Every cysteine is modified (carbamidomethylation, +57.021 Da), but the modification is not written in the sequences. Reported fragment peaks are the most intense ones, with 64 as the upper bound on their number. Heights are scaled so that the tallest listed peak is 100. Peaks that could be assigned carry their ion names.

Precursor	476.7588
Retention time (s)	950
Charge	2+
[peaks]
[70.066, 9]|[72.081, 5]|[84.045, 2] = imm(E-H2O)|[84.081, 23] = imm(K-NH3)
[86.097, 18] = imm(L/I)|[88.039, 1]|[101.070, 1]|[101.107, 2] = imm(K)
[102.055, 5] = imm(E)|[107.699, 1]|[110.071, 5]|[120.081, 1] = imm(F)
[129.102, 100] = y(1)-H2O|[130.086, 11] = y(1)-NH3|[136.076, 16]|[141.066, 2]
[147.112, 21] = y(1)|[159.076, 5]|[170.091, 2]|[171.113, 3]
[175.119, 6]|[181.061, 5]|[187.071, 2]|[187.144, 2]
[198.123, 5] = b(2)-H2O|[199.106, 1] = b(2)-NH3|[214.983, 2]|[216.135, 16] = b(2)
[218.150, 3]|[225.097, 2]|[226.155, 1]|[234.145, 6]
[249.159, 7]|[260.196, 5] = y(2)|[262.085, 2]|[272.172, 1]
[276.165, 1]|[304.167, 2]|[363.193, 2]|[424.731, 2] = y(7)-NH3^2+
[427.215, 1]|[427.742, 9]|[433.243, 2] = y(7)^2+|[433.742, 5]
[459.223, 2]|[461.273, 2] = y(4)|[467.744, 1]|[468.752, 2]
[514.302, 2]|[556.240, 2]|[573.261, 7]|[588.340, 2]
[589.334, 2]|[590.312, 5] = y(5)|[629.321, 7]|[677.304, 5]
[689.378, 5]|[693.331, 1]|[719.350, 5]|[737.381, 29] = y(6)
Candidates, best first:
1) SKFENSLK (0.99)
PTMs: none
Formula: C42H69N11O14
Precursor error: +0.5 ppm
Matched intensity: 62%
Cleavages seen: 6 of 7
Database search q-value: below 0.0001
Source protein: Apolipophorins (100120378, A0A7M7G5E8)
Taxon: Nasonia vitripennis
Order not fixed by the main ion series: N5-S6

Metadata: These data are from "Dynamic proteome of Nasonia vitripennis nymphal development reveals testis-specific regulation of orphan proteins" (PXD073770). The sample was sourced from Nasonia vitripennis. Protease for the digest: trypsin. Acquisition instrument: Q Exactive HF.